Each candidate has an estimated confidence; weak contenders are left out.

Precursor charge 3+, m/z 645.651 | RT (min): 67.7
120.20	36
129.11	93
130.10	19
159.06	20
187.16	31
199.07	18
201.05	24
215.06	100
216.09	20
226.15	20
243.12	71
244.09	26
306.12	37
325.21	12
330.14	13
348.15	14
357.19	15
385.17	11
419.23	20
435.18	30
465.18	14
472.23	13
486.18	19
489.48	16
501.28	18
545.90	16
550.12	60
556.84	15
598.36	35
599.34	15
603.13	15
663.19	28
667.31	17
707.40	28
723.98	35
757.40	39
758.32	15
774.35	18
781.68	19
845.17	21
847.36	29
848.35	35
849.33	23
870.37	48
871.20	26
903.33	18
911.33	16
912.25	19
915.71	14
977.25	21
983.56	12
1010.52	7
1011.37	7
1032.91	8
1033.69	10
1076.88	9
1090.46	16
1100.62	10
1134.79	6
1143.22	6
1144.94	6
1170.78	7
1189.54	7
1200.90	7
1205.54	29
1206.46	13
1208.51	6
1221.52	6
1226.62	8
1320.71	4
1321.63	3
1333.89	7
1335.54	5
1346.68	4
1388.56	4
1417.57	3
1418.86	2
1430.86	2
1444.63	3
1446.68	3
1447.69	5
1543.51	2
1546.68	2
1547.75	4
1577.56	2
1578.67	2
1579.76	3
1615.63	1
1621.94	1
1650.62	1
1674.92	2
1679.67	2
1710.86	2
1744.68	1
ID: LEMDLKDLEGQIDSSNK, near certain
Modifications: none
Calculated mass: 1933.9303 Da
Share of listed intensity explained: 47%
Bonds covered: 13 of 16
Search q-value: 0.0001
Measured neutral mass: 1933.931 Da
Assigned peaks: y1-H2O at 129.11, a2 at 215.06, b2 at 243.12, y3-H2O at 330.14, y3 at 348.15, y4 at 435.18, y9 2+ at 489.48, y10 2+ at 545.90, y5 at 550.12, y11 2+ at 603.13, y6 at 663.19, y12 2+ at 667.31, y13 2+ at 723.98, y7-NH3 at 774.35, y14 2+ at 781.68, b7 at 845.17, y15 2+ at 847.36, y8 at 848.35, y8 M+1 at 849.33, y16 2+ at 911.33, y9 at 977.25, y10 at 1090.46, y11 at 1205.54, y11 M+1 at 1206.46, y13 at 1446.68

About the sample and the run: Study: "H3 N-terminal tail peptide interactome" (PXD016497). The analysed material came from Xenopus laevis. Recorded for this sample: material: egg extract; extract: biotinylated H3.3 N-terminal tail peptide pull-down, streptavidin beads. Peptides were produced with trypsin as the protease. Tandem mass spectra were obtained on Orbitrap Fusion by means of HCD fragmentation. Fragment masses are of low resolution, good to about 0.5 m/z.